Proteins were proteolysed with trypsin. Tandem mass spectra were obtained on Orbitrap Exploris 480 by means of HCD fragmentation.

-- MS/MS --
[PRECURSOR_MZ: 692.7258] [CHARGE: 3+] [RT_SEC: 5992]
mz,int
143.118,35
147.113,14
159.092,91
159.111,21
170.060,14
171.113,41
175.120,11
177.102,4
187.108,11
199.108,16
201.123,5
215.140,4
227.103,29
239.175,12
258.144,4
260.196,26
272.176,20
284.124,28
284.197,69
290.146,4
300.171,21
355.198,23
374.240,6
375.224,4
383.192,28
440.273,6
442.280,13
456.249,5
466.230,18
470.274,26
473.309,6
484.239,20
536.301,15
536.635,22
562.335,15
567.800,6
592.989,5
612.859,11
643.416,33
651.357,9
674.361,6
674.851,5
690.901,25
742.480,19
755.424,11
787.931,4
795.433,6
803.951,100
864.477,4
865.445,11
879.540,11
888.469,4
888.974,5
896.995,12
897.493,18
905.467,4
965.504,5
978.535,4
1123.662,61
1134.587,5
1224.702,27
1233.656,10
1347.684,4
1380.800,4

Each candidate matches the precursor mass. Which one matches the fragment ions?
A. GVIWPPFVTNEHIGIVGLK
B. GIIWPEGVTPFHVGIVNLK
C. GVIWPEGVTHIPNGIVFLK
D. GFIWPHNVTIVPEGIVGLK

GIIWPEGVTPFHVGIVNLK (B).

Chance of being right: 99%
Annotation: 803.951 is y15++; 159.092 is imm(W); 284.197 is b3+; 1123.662 is y10+; 171.113 is b2+; 143.118 is a2+; 643.416 is y6+; 227.103 is int(PE); 383.192 is int(PEGV); 284.124 is int(PEG); 1224.702 is y11+; 260.196 is y2+; 470.274 is b4+; 690.901 is y13++; 355.198 is int(GVTP); 300.171 is int(IW); 484.239 is int(PEGVT); 272.176 is int(IW-CO); 742.480 is y7+; 897.493 is y16++ isotope; 199.108 is int(TP); 562.335 is y10++; 147.113 is y1+; 442.280 is a4+; 896.995 is y16++; 879.540 is y8+; 612.859 is y11++; 755.424 is y14++; 651.357 is int(PFHVGI); 374.240 is y3+; 473.309 is y4+; 440.273 is y8++; 795.433 is y15-NH3++; 201.123 is int(VT); 888.974 is y16-NH3++ isotope; 258.144 is int(GVT); 1380.800 is y13+; 888.469 is y16-NH3++